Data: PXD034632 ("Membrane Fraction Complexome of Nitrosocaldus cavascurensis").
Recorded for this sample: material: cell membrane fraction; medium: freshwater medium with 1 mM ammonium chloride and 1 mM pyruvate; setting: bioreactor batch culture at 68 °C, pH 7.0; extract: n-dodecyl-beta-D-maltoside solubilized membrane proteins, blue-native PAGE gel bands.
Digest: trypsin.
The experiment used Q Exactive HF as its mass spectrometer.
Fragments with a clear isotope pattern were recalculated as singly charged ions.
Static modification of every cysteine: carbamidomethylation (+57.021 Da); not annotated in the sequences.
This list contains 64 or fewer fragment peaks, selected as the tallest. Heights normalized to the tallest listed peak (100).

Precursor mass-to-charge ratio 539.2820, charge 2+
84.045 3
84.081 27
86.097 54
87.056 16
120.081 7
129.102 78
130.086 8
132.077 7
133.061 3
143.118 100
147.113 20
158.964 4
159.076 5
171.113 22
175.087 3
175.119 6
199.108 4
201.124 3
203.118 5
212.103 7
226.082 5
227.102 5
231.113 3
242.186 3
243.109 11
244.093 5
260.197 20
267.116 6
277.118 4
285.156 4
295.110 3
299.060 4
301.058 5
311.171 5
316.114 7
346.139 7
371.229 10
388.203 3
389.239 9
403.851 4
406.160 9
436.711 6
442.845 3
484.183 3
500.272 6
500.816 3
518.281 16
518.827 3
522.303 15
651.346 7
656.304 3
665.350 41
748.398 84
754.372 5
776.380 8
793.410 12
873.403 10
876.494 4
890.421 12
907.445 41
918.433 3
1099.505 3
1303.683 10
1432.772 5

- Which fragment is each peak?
  84.045 imm(E-H2O), 84.081 imm(K-NH3), 86.097 imm(L/I), 87.056 imm(N), 120.081 imm(F), 129.102 y1-H2O, 130.086 y1-NH3, 143.118 a2, 147.113 y1, 171.113 b2, 242.186 y2-H2O, 243.109 NQ internal, 260.197 y2, 277.118 FE internal, 285.156 b3, 371.229 y3-H2O, 388.203 y6-H2O(2+), 389.239 y3, 406.160 FEE internal, 500.272 y4-H2O, 518.281 y4, 665.350 y5, 776.380 y6-NH3, 793.410 y6, 890.421 y7-NH3, 907.445 y7

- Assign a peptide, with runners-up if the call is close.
  GLNQFEELK
Assignment confidence: 99%